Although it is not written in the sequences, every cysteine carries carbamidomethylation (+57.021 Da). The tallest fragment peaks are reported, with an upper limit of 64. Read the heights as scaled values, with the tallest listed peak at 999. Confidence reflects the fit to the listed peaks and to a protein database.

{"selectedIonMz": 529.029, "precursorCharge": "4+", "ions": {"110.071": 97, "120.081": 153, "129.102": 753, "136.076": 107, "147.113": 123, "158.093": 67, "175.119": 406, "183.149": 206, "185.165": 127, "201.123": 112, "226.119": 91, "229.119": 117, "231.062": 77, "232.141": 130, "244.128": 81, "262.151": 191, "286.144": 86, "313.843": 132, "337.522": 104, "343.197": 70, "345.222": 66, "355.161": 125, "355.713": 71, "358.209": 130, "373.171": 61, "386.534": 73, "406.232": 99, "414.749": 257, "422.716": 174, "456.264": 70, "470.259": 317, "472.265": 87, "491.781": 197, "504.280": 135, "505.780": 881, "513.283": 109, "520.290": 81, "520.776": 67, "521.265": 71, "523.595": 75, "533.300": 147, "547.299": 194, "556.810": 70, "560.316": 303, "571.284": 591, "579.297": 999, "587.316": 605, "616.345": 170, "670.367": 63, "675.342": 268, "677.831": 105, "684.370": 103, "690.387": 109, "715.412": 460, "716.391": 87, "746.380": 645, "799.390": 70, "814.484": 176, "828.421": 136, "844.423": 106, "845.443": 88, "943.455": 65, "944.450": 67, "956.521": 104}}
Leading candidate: RRQEQIQAM[+15.9949]PLADSQAVR (0.99)
Formula: C86H149N31O29S
Theoretical neutral mass: 2112.0858 Da
Intensity explained: 38%
Backbone bonds with an ion: 9 of 17
Source protein: Plectin (PLEC, Q15149)
Taxon: Homo sapiens
Precursor neutral mass: 2112.087 Da
Residues the ladder does not order: R1-I6, P10-L11, S14-Q15, A16-V17
Assignments: b9^2 (579.297); b8^2 (505.780); y7 (746.380); y1 (175.119); b7^2 (470.259); y5 (560.316); y6 (675.342); b7^3 (313.843); b8^3 (337.522); y9 (956.521); b11^2 (684.370); b6^2 (406.232); b9^3 (386.534); y1-NH3 (158.093); y3 (345.222)

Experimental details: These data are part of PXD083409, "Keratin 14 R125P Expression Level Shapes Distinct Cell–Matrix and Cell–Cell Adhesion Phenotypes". Sample: Homo sapiens. Recorded for this sample: material: integrin adhesion complexes from keratinocytes; time: 72 h culture; extract: DTBP-crosslinked integrin adhesion complex isolation, in-gel trypsin digestion. Enzyme: trypsin. Instrument of acquisition: Q Exactive HF.